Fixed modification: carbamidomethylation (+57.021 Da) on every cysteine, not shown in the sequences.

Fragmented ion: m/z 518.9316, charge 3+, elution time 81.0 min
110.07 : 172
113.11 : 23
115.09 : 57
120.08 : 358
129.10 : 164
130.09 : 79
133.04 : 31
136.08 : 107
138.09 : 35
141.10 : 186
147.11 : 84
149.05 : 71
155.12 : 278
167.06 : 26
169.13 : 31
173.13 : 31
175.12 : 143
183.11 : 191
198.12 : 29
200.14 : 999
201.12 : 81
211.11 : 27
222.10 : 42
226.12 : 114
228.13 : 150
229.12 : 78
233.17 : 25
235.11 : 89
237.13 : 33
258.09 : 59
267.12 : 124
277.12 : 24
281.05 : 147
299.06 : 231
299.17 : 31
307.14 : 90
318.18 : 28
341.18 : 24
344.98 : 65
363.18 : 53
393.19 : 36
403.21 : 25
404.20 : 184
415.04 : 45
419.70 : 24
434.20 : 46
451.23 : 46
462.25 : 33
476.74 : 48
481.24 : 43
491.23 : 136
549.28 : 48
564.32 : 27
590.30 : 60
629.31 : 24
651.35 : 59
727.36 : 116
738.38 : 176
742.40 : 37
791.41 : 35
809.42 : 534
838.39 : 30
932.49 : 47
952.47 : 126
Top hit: NILDFPQHVSPCK
Est. probability: 0.99
Mods: only the fixed ones; Calculated mass: 1553.7660 Da; Mass error: +4.4 ppm; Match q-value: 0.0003; Source protein: Thimet oligopeptidase (Thop1, Q8C1A5); Position in protein: 80-92; Protein's organism: Mus musculus; Residues whose order the peaks leave open: N1-I2, L3-F5, P6-Q7
Assignments: y1 at 147.11 | y2 at 307.14 | y3 at 404.20 | y4 at 491.23 | y5 at 590.30 | y6 at 727.36 | y8 at 952.47 | y8^2+ at 476.74 | b2 at 228.13 | y1-H2O at 129.10 | y1-NH3 at 130.09 | y7-NH3 at 838.39 | y7-NH3^2+ at 419.70 | b2-NH3 at 211.11 | a2 at 200.14 | internal PQ-CO at 198.12 | internal LD-CO at 201.12 | internal PQ at 226.12 | internal LD at 229.12 | internal HV at 237.13 | internal PC at 258.09 | internal PQH at 363.18 | internal PQHV at 462.25 | internal PQHVS at 549.28 | immonium H at 110.07 | immonium F at 120.08 | immonium C(cam) at 133.04
Probable co-eluting peptide: NIASSIFER, 2+, precursor 518.78. Ions: y1 at 175.12 | b3 at 299.17 | y3 at 451.23 | y4 at 564.32 | y5 at 651.35 | y6 at 738.38 | y7 at 809.42

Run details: The sample analysed here came from Mus musculus. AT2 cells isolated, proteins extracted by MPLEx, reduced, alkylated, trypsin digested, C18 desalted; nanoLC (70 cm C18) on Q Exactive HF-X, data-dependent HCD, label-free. Sample conditions: strain: C57BL/6J; material: isolated lung alveolar type 2 cells; genotype: wild type (WT/CreERT). Cleavage enzyme: trypsin. Fragmentation type: HCD.